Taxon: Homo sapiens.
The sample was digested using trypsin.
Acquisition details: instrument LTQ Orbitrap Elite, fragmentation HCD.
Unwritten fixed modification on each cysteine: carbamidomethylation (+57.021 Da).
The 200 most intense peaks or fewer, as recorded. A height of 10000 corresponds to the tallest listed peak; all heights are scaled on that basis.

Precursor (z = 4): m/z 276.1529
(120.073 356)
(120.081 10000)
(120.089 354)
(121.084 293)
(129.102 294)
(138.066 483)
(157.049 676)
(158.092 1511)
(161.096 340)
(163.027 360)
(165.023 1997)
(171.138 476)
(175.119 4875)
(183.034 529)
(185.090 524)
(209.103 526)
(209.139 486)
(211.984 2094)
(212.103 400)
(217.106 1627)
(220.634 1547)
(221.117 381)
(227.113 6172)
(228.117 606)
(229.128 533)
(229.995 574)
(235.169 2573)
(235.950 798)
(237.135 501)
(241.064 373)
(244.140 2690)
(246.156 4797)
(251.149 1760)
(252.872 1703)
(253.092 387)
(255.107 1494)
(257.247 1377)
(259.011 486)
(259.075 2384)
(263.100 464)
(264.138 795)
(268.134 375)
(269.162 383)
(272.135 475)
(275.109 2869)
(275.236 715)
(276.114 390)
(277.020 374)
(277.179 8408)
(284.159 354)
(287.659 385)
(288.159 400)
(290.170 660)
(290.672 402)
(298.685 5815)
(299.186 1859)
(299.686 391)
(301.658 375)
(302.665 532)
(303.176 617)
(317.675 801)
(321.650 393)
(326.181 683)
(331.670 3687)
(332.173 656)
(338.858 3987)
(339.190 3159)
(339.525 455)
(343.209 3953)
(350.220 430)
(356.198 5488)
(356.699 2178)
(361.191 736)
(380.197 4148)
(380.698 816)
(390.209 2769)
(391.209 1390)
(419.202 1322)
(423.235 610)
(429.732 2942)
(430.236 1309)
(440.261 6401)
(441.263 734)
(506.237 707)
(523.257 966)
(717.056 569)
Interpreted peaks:
175.12,y1
246.16,y2
343.21,y3
440.26,y4
220.63,y4^2
298.69,y5^2
356.20,y6^2
429.73,y7^2
338.86,y8^3
244.14,b2
506.24,b4
331.67,b5^2
380.20,b6^2
158.09,y1-NH3
229.13,y2-NH3
326.18,y3-NH3
423.24,y4-NH3
290.17,y5-NH3^2
227.11,b2-NH3
263.10,internal-FD
272.14,internal-DR
419.20,internal-RFD
120.08,imm(F)
121.08,imm(F) 13C
228.12,b2-NH3 13C
290.67,y5-NH3^2 13C
299.19,y5^2 13C
299.69,y5^2 13C2
332.17,b5^2 13C
339.19,y8^3 13C
339.53,y8^3 13C2
356.70,y6^2 13C
380.70,b6^2 13C
430.24,y7^2 13C
441.26,y4 13C
What it could be:
1) SRFDRPPAR | 99%
Elemental formula: C47H76N18O13; Mass error: -1.3 ppm; Intensity explained: 63%; Bonds covered: 8 of 8; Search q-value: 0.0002; Measured neutral mass: 1100.582 Da